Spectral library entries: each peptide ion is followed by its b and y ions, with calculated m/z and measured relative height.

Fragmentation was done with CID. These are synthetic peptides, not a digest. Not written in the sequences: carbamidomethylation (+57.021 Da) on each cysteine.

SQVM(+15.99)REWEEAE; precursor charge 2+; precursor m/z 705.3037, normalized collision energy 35
219.098 2 y2
315.166 1 b3
348.140 3 y3
462.202 2 b4
467.216 1 b7++
474.707 1 y7++
477.183 5 y4
531.737 4 b8++
596.259 33 b9++
597.758 4 y9++
618.303 10 b5
631.777 100 b10++
661.788 6 y10++
663.262 6 y5
747.345 9 b6
933.425 19 b7
948.406 4 y7
1062.467 19 b8
1095.441 4 y8
1191.510 16 b9
1194.510 4 y9
1262.547 2 b10

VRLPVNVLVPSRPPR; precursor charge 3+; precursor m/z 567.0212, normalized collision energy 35
175.119 7 y1
185.134 3 b3++
233.660 2 b4++
256.177 11 b2
263.166 2 y4++
272.172 2 y2
283.195 1 b5++
306.682 2 y5++
340.216 14 b6++
355.209 39 y6++
369.261 27 b3
389.750 35 b7++
404.743 15 y7++
446.292 12 b8++
461.285 13 y8++
466.314 6 b4
495.827 8 b9++
510.819 82 y9++
525.326 8 y4
544.353 12 b10++
587.869 3 b11++
612.358 4 y5
617.375 8 y11++
665.901 100 y12++
679.425 36 b6
709.410 93 y6
714.446 9 b13++
722.443 94 y13++
762.972 6 b14++
778.493 51 b7
800.494 5 y14++
808.479 15 y7
891.577 39 b8
921.563 7 y8
990.646 23 b9
1020.631 5 y9

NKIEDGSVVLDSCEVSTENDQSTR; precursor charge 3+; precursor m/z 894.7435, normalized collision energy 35
276.167 2 y2
356.229 3 b3
363.199 11 y3
471.748 2 b9++
475.712 3 y8++
485.272 4 b4
491.257 11 y4
519.228 4 y9++
528.290 3 b10++
568.763 7 y10++
585.804 2 b11++
600.299 9 b5
606.284 14 y5
629.320 3 b12++
633.284 2 y11++
657.320 2 b6
709.335 4 b13++
713.299 3 y12++
720.327 47 y6
744.352 7 b7
756.815 10 y13++
773.856 20 b14++
814.329 35 y14++
823.391 55 b15++
843.421 24 b8
849.370 36 y7
866.907 30 b16++
870.871 26 y15++
917.430 5 b17++
920.405 9 y16++
942.489 31 b9
950.417 38 y8
969.939 2 y17++
981.952 19 b18++
1037.449 100 y9
1038.973 45 b19++
1041.966 6 y19++
1055.573 20 b10
1096.487 17 b20++
1099.479 6 y20++
1136.518 21 y10
1160.516 25 b21++
1164.001 2 y21++
1170.600 12 b11
1204.032 9 b22++
1220.543 5 y22++
1254.556 9 b23++
1257.632 4 b12
1265.560 7 y11
1417.663 3 b13
1425.591 4 y12
1512.623 2 y13
1546.705 4 b14
1627.650 3 y14
1645.774 5 b15
1740.734 1 y15

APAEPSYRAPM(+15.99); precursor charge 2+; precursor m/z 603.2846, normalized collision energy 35
240.134 5 b3
263.106 5 y2
334.143 2 y3
369.177 34 b4
370.673 5 y6++
419.200 17 y7++
490.244 4 y4
520.762 2 b10++
567.766 17 y10++
653.308 3 y5
740.340 4 y6
837.392 100 y7
872.426 2 b8
943.463 5 b9
966.435 5 y8
1037.472 7 y9

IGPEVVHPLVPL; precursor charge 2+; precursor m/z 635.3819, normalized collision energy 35
229.155 36 y2
328.223 2 y3
471.774 1 b9++
496.277 3 b5
521.308 6 b10++
538.360 6 y5
550.329 28 y10++
569.835 6 b11++
578.840 4 y11++
595.345 5 b6
675.419 6 y6
732.404 7 b7
774.487 5 y7
873.556 3 y8
942.541 4 b9
1041.609 100 b10

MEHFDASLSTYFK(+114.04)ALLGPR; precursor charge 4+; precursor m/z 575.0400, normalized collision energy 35
175.119 5 y1
199.578 9 b3++
221.642 6 y4++
261.090 9 b2
272.172 9 y2
273.112 1 b4++
278.184 4 y5++
313.703 6 y6++
329.193 97 y3
330.626 5 b5++
339.206 1 y8+++
366.145 3 b6++
393.561 3 y9+++
398.149 2 b3
409.661 8 b7++
427.243 6 y10+++
434.772 6 y7++
442.277 81 y4
456.254 5 y11+++
466.203 19 b8++
493.949 6 y12+++
508.306 33 y8++
509.719 13 b9++
522.959 10 y13+++
545.218 3 b4
546.638 33 y14+++
555.361 55 y5
557.921 19 b13+++
560.242 8 b10++
581.600 3 b14+++
584.981 3 y15+++
589.838 18 y9++
619.294 26 b15+++
626.398 17 y6
634.004 5 y16+++
640.362 25 y10++
641.774 18 b11++
656.989 49 b16+++
660.245 6 b5
675.996 6 b17+++
679.690 18 y17+++
683.878 100 y11++
708.347 5 b18+++
715.308 8 b12++
722.704 10 y18+++
731.282 11 b6
740.420 23 y12++
783.936 6 y13++
818.314 12 b7
819.454 11 y14++
836.377 8 b13++
868.536 2 y7
871.896 35 b14++
876.968 1 y15++
928.438 70 b15++
931.398 6 b8
1013.491 1 b17++
1018.430 2 b9

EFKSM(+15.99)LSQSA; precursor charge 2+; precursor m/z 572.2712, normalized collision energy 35
177.087 10 y2
277.118 2 b2
305.146 8 y3
376.686 2 b6++
392.178 23 y4
405.213 4 b3
420.202 2 b7++
434.216 5 y8++
484.231 11 b8++
492.245 16 b4
505.262 18 y5
507.750 9 y9++
527.747 100 b9++
639.281 7 b5
652.297 3 y6
739.329 20 y7
752.365 17 b6
839.397 7 b7
867.424 13 y8
967.455 15 b8

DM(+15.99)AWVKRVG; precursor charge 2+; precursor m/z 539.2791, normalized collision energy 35
263.070 14 b2
331.209 17 y3
334.107 15 b3
372.729 10 y6++
408.248 18 y7++
452.229 9 b7++
459.304 30 y4
481.766 100 y8++
501.763 23 b8++
520.186 19 b4
558.372 34 y5
619.254 8 b5
744.452 27 y6
815.489 23 y7
903.451 2 b7